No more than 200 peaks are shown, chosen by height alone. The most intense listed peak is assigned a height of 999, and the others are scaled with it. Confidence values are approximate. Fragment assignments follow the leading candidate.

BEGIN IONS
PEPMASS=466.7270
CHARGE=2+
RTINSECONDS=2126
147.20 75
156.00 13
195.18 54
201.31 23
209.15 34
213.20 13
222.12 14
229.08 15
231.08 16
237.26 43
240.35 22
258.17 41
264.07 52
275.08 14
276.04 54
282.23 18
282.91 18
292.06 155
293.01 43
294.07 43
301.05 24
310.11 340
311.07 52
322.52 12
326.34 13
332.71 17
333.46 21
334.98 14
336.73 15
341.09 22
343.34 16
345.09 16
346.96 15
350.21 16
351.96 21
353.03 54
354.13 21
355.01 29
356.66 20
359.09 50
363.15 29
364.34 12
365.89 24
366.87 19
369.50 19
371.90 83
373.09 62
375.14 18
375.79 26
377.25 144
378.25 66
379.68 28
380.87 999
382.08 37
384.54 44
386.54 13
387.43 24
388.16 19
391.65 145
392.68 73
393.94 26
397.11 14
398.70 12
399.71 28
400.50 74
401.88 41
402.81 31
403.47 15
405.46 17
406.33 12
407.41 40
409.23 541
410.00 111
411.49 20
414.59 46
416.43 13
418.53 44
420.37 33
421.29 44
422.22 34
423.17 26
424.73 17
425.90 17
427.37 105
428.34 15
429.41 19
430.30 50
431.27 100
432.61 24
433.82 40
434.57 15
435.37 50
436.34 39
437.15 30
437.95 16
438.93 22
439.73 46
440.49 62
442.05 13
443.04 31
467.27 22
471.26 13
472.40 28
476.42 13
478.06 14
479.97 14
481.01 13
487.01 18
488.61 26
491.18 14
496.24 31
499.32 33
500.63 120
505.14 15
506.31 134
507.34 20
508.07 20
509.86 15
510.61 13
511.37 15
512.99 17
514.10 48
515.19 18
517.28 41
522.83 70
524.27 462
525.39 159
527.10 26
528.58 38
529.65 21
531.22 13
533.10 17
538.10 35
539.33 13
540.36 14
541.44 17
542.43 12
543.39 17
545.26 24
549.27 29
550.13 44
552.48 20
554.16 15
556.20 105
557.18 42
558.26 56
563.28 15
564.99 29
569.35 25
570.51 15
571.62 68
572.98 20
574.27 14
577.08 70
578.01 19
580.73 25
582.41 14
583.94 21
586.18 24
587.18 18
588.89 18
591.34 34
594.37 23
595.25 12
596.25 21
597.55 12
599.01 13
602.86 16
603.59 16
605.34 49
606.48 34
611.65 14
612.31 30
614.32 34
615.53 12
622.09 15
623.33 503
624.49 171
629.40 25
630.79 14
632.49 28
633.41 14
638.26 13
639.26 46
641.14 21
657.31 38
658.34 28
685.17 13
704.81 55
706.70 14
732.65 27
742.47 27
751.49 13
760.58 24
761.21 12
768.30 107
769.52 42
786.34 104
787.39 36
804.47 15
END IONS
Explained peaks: 147.20 y1, 377.25 y3, 524.27 y4, 623.33 y5, 380.87 y6++, 310.11 b3, 409.23 b4, 556.20 b5, 657.31 b6, 786.34 b7, 506.31 y4-H2O, 605.34 y5-H2O, 371.90 y6-H2O++, 292.06 b3-H2O, 639.26 b6-H2O, 768.30 b7-H2O, 525.39 y4 M+1, 557.18 b5 M+1, 624.49 y5 M+1, 787.39 b7 M+1
Proposed sequence: DGHVFTEK, 0.99
Elemental formula: C41H61N11O14; Calculated monoisotopic mass: 931.4399 Da; Share of listed intensity explained: 45%; Backbone bonds with an ion: 6 of 7; Protein: Putative uncharacterized oxidoreductase C1773.04 (SPBC1773.04, O94563); Order not fixed by the main ion series: D1-G2

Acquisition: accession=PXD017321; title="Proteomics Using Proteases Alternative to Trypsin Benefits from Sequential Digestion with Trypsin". Biological source: Schizosaccharomyces pombe OY26. Sample details: strain: oy26; material: whole cell lysate; extract: in-gel digest with AspN. Digestion protease: Asp-N. Instrument used: LTQ Orbitrap Elite. Fragmentation used: CID. Fragment m/z values are accurate only to about 0.5.